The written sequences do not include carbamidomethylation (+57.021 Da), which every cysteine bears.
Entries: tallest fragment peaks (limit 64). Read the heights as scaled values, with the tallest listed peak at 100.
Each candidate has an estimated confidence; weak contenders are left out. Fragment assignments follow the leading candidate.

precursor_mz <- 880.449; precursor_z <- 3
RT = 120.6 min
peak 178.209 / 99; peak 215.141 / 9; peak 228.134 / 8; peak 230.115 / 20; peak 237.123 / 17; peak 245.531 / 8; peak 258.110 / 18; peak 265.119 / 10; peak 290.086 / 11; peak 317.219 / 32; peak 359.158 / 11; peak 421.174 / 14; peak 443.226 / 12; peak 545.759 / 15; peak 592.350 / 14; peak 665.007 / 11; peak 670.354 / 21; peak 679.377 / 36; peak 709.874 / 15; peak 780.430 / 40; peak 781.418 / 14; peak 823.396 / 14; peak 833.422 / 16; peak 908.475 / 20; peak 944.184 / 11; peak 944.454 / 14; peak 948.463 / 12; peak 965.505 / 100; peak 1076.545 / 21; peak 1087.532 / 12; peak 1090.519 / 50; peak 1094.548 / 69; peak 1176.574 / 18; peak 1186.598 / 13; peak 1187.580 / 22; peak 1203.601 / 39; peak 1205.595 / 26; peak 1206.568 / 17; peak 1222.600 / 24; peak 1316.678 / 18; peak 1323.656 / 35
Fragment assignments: 317.219 y3, 592.350 y5, 679.377 y6, 780.430 y7, 908.475 y8, 965.505 y9, 1094.548 y10, 1222.600 y11, 1323.656 y12, 443.226 b4, 670.354 b6, 833.422 b7, 1090.519 b9, 545.759 b9(2+), 1203.601 b10, 1316.678 b11, 1076.545 y10-18, 1205.595 y11-17, 709.874 y13-18(2+), 944.454 b8-17, 215.141 int. LT, 228.134 int. NL, 230.115 int. TQ, 258.110 int. QE, 359.158 int. TQE, 421.174 int. YQE
Putative IDs:
1. DKAQNLYQELLTQEGQTSFQGLK	0.99
Calculated mass: 2638.3239 Da; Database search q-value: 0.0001; Precursor neutral mass: 2638.325 Da

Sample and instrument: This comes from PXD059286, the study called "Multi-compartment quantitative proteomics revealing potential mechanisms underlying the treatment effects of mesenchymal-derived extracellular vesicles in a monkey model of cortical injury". organism=Macaca mulatta. Proteolysis was carried out with trypsin. The fragmentation method was HCD, and the measurements were made on Orbitrap Fusion Lumos.